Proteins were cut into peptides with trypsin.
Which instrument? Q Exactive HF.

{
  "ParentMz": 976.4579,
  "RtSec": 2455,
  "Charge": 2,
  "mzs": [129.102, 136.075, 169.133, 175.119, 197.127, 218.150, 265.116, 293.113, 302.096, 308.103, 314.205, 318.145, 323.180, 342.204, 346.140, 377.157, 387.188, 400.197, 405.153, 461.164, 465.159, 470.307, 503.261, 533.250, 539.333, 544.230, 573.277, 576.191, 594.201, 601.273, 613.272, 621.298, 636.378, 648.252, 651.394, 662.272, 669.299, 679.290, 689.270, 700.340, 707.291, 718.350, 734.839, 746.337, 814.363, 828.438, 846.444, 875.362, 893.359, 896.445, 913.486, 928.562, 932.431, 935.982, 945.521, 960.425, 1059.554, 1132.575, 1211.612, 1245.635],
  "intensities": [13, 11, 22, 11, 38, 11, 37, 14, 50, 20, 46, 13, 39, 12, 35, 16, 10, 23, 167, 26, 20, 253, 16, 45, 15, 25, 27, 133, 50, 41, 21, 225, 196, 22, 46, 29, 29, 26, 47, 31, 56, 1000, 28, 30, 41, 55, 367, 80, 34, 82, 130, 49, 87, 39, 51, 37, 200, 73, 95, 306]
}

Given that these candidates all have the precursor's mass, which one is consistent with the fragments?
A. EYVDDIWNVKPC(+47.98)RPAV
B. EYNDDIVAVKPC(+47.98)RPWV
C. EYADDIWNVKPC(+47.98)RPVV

Final answer: C, EYADDIWNVKPC(+47.98)RPVV.

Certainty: good
Peak assignments:
136.075  Y immonium
169.133  internal PV-CO
197.127  internal PV
265.116  a(2)
293.113  b(2)
302.096  internal ADD
308.103  internal C(+47.98)R
314.205  y(3)
346.140  b(3)-H2O
400.197  internal WNV
405.153  internal PC(+47.98)R
461.164  b(4)-H2O
465.159  internal YADD
470.307  y(4)
533.250  internal KPC(+47.98)R
576.191  b(5)-H2O
594.201  b(5)
601.273  internal PC(+47.98)RPV
621.298  y(5)
679.290  a(6)
689.270  b(6)-H2O
707.291  b(6)
718.350  y(6)
846.444  y(7)
893.359  b(7)
945.521  y(8)
1059.554  y(9)
1245.635  y(10)